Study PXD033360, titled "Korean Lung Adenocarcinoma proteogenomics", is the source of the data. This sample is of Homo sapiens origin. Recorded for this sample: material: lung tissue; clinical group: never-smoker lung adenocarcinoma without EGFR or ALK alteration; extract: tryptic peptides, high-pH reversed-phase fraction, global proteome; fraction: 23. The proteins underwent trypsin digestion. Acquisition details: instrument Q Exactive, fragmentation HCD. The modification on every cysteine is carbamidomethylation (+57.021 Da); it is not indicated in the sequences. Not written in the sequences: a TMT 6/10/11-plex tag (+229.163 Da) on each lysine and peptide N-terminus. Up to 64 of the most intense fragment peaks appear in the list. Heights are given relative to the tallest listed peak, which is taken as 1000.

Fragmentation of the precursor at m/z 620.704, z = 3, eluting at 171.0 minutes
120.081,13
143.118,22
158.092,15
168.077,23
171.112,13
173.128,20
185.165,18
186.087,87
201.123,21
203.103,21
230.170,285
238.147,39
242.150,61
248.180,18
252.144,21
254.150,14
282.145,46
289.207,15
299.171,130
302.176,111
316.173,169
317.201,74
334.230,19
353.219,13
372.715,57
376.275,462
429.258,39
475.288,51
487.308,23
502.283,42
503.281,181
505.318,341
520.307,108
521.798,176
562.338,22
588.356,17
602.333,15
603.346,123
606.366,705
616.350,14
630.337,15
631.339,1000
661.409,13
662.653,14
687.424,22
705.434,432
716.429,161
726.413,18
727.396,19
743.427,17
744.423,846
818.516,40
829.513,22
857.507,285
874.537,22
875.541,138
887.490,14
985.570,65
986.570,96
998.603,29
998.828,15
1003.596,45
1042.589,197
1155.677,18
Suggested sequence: SWQILQGLVTEK 99%
Modifications: only the fixed ones; Formula: C80[13C]8H144N18[15N]2O23; Calculated mass: 1859.0922 Da; Explained intensity: 84%; Source protein: Nesprin-1 (SYNE1, Q8NF91); Residues the ladder does not order: none
Interpreted peaks:
mz,ion
631.339,b(3)
744.423,b(4)
606.366,y(3)
376.275,y(1)
705.434,y(4)
505.318,y(2)
230.170,tag ion
857.507,b(5)
1042.589,b(7)
503.281,b(2)
716.429,a(4)
875.541,y(6)
299.171,internal LQG
603.346,a(3)
986.570,y(7)-NH3
186.087,internal QG
317.201,b(1)
985.570,b(6)
242.150,internal QI
475.288,a(2)
1003.596,y(7)
818.516,y(5)
487.308,y(2)-H2O
143.118,internal GL-CO
687.424,y(4)-H2O
829.513,a(5)
201.123,internal VT
173.128,internal VT-CO
727.396,b(4)-NH3
726.413,b(4)-H2O
1155.677,b(8)
588.356,y(3)-H2O
289.207,a(1)
158.092,internal QG-CO
353.219,y(4) 2+
171.112,internal GL